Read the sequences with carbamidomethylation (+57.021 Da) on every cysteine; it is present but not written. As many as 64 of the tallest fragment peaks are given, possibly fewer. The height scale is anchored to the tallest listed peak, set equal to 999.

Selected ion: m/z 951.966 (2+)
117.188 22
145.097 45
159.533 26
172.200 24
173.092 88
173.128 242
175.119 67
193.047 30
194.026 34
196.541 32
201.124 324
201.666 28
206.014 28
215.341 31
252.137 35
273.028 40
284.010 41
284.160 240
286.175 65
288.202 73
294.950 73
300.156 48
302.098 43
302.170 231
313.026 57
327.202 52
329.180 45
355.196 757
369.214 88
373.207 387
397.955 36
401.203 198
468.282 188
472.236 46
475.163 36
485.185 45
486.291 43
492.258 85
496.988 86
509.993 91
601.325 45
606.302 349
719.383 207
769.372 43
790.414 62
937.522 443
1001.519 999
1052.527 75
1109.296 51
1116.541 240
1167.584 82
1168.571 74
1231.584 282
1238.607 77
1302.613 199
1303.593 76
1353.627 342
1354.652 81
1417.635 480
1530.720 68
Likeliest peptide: TVTAIDADDPNALNGM(+15.99)LR 99%
Modified residues: oxidation on M16
Intensity explained: 79%
Backbone bonds with an ion: 14 of 17
Source protein: Cadherin-2 (CDH2, P19022)
Residues: 288-305
Organism: Homo sapiens
Assignments:
117.188 22 ?
145.097 45 internal TA-CO
159.533 26 ?
172.200 24 ?
173.092 88 internal TA
173.128 242 a2
175.119 67 y1
193.047 30 ?
194.026 34 ?
196.541 32 ?
201.124 324 b2
201.666 28 ?
206.014 28 ?
215.341 31 ?
252.137 35 ?
273.028 40 ?
284.010 41 ?
284.160 240 b3-H2O
286.175 65 internal TAI
288.202 73 y2
294.950 73 ?
300.156 48 internal AID
302.098 43 internal DAD
302.170 231 b3
313.026 57 ?
327.202 52 ?
329.180 45 ?
355.196 757 b4-H2O
369.214 88 ?
373.207 387 b4
397.955 36 ?
401.203 198 internal TAID
468.282 188 b5-H2O
472.236 46 ?
475.163 36 ?
485.185 45 ?
486.291 43 b5
492.258 85 y4
496.988 86 ?
509.993 91 ?
601.325 45 b6
606.302 349 y5
719.383 207 y6
769.372 43 b8-H2O
790.414 62 y7
937.522 443 y9-CH4SO
1001.519 999 y9
1052.527 75 ?
1109.296 51 ?
1116.541 240 y10
1167.584 82 ?
1168.571 74 ?
1231.584 282 y11
1238.607 77 y12-CH4SO
1302.613 199 y12
1303.593 76 ?
1353.627 342 ?
1354.652 81 ?
1417.635 480 y13
1530.720 68 y14

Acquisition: Sample organism: Homo sapiens. Fragmentation: HCD.